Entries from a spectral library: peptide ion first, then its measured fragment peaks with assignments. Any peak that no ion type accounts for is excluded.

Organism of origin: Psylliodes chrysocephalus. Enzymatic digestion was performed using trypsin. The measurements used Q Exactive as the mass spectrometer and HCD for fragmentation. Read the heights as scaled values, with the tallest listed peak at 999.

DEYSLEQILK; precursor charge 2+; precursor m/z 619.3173
86.097   614 "imm. L/I"
101.071   245 "imm. Q"
129.102   208 "y(1)-H2O"
130.086   185 "y(1)-NH3"
136.076   999 "imm. Y"
147.113   446 "y(1)"
217.082   806 "a(2)"
245.077   819 "b(2)"
260.196   210 "y(2)"
630.386   184 "y(5)"
743.466   239 "y(6)"
830.500   531 "y(7)"
993.560   388 "y(8)"
Est. probability: 99%

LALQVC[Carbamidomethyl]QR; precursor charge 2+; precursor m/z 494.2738
72.081   87 "imm. V"
86.097   999 "imm. L/I"
101.071   64 "imm. Q"
157.134   333 "a(2)"
175.120   87 "y(1)"
185.129   361 "b(2)"
242.150   142 "internal LQ"
402.212   68 "y(6)^2"
463.208   171 "y(3)"
562.277   302 "y(4)"
673.310   49 "y(5)-NH3"
690.334   227 "y(5)"
803.419   151 "y(6)"
Est. probability: 99%

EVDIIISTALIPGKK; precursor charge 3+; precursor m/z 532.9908
129.102   274 "y(1)-H2O"
147.113   130 "y(1)"
199.181   449 "internal II-CO"
201.123   902 "a(2)"
211.108   160 "b(2)-H2O"
227.175   226 "internal II"
229.118   311 "b(2)"
283.176   194 "internal PGK"
326.134   185 "b(3)-H2O"
342.202   218 "internal DII"
429.282   999 "y(4)"
439.217   171 "b(4)-H2O"
457.787   107 "y(9)^2"
514.330   115 "y(10)^2"
542.372   154 "y(5)"
570.872   99 "y(11)^2"
655.451   140 "y(6)"
726.488   163 "y(7)"
827.531   134 "y(8)"
914.566   471 "y(9)"
1027.653   99 "y(10)"
Est. probability: 99%